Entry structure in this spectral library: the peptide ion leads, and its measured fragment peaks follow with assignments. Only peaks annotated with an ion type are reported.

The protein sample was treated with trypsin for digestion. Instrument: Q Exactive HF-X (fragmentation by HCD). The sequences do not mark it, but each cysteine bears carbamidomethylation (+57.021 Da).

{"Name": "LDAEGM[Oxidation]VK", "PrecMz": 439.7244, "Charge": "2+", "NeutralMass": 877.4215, "ions": [[650.33, 999, "y6"], [229.12, 915, "b2"], [765.35, 826, "y7"], [201.13, 767, "a2"], [586.33, 579, "y6-CH4SO"], [701.36, 566, "y7-CH4SO"], [450.24, 485, "y4"], [129.10, 361, "y1-H2O"], [579.29, 282, "y5"], [386.24, 163, "y4-CH4SO"], [147.11, 142, "y1"], [300.16, 116, "b3"], [246.18, 113, "y2"], [515.29, 110, "y5-CH4SO"], [747.34, 97, "y7-H2O"], [240.10, 86, "int. AEG-H2O"], [130.09, 75, "y1-NH3"], [102.06, 62, "imm E"], [561.28, 56, "y5-H2O"], [405.15, 51, "int. AEGM[Oxidation]"], [258.11, 43, "int. AEG"]]}
Chance of being right: 99%